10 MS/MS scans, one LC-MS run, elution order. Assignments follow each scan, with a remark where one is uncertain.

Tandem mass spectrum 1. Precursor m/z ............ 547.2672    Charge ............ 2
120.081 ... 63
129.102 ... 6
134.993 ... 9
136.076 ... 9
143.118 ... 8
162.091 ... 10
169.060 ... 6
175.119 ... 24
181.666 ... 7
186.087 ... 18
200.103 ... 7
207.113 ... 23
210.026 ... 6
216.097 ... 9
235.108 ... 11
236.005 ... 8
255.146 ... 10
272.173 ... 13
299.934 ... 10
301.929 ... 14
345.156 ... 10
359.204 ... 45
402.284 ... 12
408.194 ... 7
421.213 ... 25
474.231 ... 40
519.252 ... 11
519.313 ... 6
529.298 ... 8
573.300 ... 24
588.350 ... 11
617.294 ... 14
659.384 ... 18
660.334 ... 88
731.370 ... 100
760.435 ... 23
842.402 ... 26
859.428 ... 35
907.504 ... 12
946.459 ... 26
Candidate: FSQASVDSPR, probability 99%
Error: -0.1 ppm
Observed mass: 1092.520 Da
Ions assigned:
mz,ion
120.081,immonium F
175.119,y1
200.103,internal-QA
207.113,a2
216.097,internal-SQ
235.108,b2
255.146,y2-NH3
272.173,y2
345.156,b3-H2O
359.204,y3
421.213,y8-H2O++
474.231,y4
573.300,y5
660.334,y6
731.370,y7
842.402,y8-NH3
859.428,y8
946.459,y9

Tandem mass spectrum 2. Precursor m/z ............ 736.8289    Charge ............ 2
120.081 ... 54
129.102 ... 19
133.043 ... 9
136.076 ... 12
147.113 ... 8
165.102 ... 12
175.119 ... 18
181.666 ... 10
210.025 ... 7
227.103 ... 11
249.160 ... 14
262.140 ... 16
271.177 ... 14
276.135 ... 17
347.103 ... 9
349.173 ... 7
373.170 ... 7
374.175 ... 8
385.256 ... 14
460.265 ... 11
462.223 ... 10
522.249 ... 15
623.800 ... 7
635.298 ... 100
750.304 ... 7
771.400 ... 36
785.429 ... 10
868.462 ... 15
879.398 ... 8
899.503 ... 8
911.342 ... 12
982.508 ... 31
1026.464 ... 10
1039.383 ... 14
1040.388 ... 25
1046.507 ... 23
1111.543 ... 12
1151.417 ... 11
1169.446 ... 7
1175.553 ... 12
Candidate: SDPEFAYSDRER at M+1, probability 80% / something unlisted, probability 20%
Observed mass: 1471.643 Da (M+1 peak)
Ions assigned:
mz,ion
120.081,immonium F
136.076,immonium Y
175.119,y1
460.265,y3
522.249,y8++
635.298,y10++
879.398,y7-NH3
1026.464,y8-NH3

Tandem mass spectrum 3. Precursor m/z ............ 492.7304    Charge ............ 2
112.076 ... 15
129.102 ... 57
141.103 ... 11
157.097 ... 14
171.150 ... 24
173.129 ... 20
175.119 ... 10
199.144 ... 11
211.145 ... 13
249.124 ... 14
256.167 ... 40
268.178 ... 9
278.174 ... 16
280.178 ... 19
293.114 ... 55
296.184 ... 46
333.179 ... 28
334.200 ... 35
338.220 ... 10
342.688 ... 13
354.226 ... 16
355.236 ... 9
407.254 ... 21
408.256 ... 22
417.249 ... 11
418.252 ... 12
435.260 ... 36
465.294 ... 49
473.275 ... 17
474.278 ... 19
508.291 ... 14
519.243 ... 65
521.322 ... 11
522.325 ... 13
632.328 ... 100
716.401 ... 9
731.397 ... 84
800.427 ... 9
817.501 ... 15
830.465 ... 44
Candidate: NGDW[Trp->Kynurenin]YVAR, probability 30% / something unlisted, probability 70%
Observed mass: 983.446 Da
Ions assigned:
mz,ion
175.119,y1
508.291,y4

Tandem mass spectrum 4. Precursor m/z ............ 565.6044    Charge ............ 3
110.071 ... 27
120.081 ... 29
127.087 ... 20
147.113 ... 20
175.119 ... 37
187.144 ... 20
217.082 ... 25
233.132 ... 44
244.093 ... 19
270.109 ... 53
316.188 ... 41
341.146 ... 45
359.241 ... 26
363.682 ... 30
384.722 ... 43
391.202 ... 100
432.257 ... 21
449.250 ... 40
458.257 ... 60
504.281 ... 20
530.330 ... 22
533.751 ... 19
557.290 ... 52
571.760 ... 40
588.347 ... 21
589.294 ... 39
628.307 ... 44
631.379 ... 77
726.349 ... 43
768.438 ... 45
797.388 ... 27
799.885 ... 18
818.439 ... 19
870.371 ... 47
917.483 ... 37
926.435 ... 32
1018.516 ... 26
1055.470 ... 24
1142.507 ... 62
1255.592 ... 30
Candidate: PGDAVLSEEAHDDLAR, probability 99%
Error: +0.4 ppm
Observed mass: 1693.791 Da
Ions assigned:
mz,ion
110.071,immonium H
127.087,a2
175.119,y1
217.082,internal-SE
244.093,internal-GDA
270.109,b3
341.146,b4
359.241,y3
363.682,y6++
571.760,y10++
589.294,y5
628.307,y11++
726.349,y6
797.388,y7
926.435,y8
1055.470,y9
1142.507,y10
1255.592,y11

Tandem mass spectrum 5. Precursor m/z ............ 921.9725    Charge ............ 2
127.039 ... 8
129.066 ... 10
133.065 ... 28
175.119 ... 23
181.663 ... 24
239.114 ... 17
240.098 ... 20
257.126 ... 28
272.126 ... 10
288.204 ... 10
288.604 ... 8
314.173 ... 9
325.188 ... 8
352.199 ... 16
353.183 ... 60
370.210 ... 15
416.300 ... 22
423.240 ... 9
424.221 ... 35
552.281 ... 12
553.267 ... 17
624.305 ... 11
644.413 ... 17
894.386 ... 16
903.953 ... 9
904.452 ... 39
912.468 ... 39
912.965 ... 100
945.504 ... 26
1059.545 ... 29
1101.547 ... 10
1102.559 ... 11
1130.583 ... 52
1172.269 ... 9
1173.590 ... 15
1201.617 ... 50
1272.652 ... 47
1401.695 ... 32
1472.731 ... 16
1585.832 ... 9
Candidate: QQLAEAAANGEDIDKLR at M+1, probability 99%
Observed mass: 1841.930 Da (M+1 peak)
Ions assigned:
mz,ion
175.119,y1
239.114,b2-H2O
240.098,b2-NH3
257.126,b2
272.126,internal-AEA
288.204,y2
314.173,internal-LAE
352.199,b3-H2O
353.183,b3-NH3
370.210,b3
416.300,y3
423.240,b4-H2O
424.221,b4-NH3
552.281,b5-H2O
553.267,b5-NH3
624.305,b6-NH3
644.413,y5
912.468,precursor-H2O++
912.965,precursor-NH3++
945.504,y8
1059.545,y9
1130.583,y10
1201.617,y11
1272.652,y12
1401.695,y13
1472.731,y14
1585.832,y15

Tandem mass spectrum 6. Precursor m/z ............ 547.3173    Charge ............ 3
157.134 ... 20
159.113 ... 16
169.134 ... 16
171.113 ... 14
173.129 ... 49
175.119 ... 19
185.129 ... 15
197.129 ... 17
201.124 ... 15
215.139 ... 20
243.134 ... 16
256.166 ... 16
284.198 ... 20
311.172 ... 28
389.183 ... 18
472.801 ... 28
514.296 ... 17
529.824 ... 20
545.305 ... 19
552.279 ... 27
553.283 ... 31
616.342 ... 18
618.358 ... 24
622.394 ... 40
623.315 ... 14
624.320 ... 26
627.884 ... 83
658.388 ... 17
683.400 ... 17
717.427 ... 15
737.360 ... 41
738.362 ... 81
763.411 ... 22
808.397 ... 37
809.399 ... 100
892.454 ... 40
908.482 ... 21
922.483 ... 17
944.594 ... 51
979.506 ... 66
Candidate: not identified
Observed mass: 1638.930 Da

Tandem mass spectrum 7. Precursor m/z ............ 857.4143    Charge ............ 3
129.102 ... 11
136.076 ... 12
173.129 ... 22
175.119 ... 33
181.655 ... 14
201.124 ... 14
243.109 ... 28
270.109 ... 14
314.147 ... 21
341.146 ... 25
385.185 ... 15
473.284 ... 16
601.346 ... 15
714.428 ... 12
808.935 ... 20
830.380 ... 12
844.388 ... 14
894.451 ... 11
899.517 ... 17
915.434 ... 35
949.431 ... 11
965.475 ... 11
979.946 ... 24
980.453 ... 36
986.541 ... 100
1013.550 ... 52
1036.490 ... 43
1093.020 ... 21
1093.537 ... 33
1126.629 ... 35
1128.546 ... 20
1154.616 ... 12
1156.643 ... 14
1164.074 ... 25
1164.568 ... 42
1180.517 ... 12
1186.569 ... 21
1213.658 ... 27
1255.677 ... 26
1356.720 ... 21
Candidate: NQAALIEGLNSNFSIYDADDSRR at M+1, probability 90%
Observed mass: 2569.221 Da (M+1 peak)
Ions assigned:
mz,ion
136.076,immonium Y
175.119,y1
243.109,b2
314.147,b3
385.185,b4
830.380,y14++
915.434,y16++
979.946,y17++
980.453,y17++ 13C
1036.490,y18++
1093.020,y19++
1128.546,y20++
1164.074,y21++
1164.568,y21++ 13C
1180.517,y10-NH3

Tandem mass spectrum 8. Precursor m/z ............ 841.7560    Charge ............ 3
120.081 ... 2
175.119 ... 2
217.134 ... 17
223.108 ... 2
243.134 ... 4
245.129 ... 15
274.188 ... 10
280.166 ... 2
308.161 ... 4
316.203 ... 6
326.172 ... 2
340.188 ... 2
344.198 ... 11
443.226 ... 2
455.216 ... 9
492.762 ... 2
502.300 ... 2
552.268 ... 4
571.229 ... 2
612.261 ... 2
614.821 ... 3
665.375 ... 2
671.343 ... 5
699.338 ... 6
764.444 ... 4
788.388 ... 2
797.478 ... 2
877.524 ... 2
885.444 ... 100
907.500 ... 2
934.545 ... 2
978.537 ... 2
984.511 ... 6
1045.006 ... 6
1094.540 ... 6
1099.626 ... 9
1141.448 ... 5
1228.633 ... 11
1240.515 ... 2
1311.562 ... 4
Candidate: MVDEHGEDVEVALPSRPVQVIGF, probability 90%
Error: -0.5 ppm
Observed mass: 2522.246 Da
Ions assigned:
mz,ion
120.081,immonium F
223.108,y2
571.229,b10++
1045.006,b19++
1094.540,b20++
1099.626,y10
1141.448,b10
1240.515,b11
1311.562,b12

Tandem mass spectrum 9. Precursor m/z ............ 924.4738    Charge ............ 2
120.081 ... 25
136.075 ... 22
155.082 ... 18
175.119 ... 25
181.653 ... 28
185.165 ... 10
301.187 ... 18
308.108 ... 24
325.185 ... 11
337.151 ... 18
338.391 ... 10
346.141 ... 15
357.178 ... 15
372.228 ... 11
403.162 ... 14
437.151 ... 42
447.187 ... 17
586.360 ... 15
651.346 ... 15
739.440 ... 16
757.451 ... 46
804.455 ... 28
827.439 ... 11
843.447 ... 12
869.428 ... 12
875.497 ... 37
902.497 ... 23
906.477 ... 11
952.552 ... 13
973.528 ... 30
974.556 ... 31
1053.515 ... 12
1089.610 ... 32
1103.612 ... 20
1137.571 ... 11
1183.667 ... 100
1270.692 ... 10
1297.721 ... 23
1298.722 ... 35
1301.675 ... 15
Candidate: FC[Carbamidomethyl]ELNPLASELDVALR at M+1, probability 90%
Observed mass: 1846.933 Da (M+1 peak)
Ions assigned:
mz,ion
120.081,immonium F
175.119,y1
308.108,b2
325.185,internal-LNP
357.178,internal-ELN
437.151,b3
902.497,y8
973.528,y9
1183.667,y11
1297.721,y12
1298.722,y12 13C

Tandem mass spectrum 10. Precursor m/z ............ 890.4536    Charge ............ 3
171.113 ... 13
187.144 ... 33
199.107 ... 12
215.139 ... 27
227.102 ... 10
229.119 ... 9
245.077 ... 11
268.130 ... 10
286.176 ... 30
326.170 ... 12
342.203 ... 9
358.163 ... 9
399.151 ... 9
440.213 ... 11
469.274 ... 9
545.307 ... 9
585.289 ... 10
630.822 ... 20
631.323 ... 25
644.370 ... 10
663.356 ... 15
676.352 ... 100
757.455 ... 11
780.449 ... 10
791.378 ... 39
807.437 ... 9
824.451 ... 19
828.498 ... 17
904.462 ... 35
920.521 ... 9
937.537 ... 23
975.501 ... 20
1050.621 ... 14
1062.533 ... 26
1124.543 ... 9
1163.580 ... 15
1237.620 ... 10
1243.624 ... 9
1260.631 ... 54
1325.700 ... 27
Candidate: FALNEIDTVDPQPGEDVALVADIAR at M+1, probability 60% / something unlisted, probability 40%
Observed mass: 2668.339 Da (M+1 peak)
Ions assigned:
mz,ion
545.307,y5
644.370,y6
663.356,y13++
757.455,y7
828.498,y8
1325.700,y13

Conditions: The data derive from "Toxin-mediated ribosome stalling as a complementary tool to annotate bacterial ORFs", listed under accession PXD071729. The biological material was derived from Mycobacterium tuberculosis H37Rv. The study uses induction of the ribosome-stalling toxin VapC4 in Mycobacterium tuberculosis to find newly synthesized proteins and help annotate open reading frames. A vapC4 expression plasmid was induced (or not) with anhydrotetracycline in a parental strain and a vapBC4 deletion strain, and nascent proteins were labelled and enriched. Proteolytic enzyme: trypsin. Spectra from Orbitrap Eclipse.